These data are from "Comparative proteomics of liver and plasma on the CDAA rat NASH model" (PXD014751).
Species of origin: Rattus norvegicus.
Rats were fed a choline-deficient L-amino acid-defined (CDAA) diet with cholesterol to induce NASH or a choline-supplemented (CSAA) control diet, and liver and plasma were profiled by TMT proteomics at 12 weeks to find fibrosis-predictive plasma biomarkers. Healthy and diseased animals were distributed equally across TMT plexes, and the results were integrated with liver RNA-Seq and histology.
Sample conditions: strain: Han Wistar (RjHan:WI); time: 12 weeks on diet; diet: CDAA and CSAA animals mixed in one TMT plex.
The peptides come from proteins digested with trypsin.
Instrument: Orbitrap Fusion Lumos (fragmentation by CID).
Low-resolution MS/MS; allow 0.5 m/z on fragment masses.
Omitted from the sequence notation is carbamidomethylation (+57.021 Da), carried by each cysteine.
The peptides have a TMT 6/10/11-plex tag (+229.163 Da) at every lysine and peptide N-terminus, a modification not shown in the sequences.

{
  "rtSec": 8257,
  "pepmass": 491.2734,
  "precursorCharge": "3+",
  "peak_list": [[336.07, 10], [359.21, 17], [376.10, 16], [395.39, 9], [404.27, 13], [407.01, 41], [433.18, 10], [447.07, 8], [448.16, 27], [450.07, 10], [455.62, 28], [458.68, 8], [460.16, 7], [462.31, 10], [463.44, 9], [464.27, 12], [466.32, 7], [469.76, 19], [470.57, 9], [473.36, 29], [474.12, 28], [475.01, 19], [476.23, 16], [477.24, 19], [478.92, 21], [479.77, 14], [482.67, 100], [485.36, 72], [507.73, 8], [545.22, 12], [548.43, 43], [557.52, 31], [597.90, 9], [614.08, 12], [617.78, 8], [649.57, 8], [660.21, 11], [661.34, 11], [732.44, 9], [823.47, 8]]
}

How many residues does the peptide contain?
Length: 12 residues.

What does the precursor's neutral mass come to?
From (m/z − 1.00728) × 3 we get 1470.798 Da.

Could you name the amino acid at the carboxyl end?
The residue is arginine (R).

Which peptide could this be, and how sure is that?
SPPPGFDSVIAR
Assignment confidence: 0.99

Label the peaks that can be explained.
485.36 (parent-18(3+)), 548.43 (b9-18(2+)), 407.01 (b6(2+)), 557.52 (b9(2+)), 359.21 (y3), 404.27 (y7(2+)), 545.22 (y5), 614.08 (b10(2+)), 464.27 (b7(2+)), 660.21 (y6), 649.57 (b11(2+)), 507.73 (b8(2+))